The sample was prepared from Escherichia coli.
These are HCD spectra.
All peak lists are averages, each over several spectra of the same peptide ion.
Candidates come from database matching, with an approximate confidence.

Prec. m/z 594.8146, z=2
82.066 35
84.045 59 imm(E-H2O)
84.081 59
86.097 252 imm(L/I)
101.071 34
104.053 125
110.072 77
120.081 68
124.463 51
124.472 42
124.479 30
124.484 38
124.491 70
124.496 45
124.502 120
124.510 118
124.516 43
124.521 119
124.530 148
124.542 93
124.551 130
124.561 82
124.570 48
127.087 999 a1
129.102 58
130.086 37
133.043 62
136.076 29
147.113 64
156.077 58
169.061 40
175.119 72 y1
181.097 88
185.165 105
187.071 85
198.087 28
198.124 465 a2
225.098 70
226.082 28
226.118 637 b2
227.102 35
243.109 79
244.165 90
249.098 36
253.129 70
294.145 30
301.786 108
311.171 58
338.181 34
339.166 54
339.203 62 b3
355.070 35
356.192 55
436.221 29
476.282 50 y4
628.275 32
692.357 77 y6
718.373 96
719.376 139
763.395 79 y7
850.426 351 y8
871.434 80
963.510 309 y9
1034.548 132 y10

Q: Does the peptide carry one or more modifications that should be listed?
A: Yes (carbamidomethylation on the N-terminus).

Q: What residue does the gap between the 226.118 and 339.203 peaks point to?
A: The spacing of 113.085 matches leucine or isoleucine (L/I), whose residue mass is 113.084.

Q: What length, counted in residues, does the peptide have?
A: 11 amino acid residues.

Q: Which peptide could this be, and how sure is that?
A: (cam)-PAISASESITR (99%)

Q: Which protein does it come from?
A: Histidinol dehydrogenase (hisD, P06988), residues 24 to 34.

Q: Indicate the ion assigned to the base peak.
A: Peak at m/z 127.087, assigned a1: the first residue (P), charge 1+, minus CO.

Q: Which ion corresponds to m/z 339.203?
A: m/z 339.203 is identified as b3, representing the first 3 residues (PAI), charge 1+.

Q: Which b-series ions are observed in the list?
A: b2 and b3.